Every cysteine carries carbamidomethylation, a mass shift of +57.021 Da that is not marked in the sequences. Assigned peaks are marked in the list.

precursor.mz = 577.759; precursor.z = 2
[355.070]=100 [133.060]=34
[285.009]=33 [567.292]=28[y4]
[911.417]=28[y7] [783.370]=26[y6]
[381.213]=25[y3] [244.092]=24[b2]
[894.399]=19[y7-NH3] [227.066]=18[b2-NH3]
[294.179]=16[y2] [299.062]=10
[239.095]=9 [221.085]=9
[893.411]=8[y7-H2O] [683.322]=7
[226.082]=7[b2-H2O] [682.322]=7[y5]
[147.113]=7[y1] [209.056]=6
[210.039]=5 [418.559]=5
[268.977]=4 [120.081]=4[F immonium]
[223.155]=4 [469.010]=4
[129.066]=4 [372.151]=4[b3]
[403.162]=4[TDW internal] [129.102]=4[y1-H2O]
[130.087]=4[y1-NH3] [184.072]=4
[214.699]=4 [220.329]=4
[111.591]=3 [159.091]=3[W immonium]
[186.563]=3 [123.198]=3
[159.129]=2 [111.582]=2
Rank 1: N[+0.9840]QQTDWSFK (likely, 75%) / NQ[+0.9840]QTDWSFK (long shot, 25%)
The peaks do not settle the modification site.
Species: Homo sapiens
Measured neutral mass: 1153.503 Da

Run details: organism=Homo sapiens. Frag. method: HCD.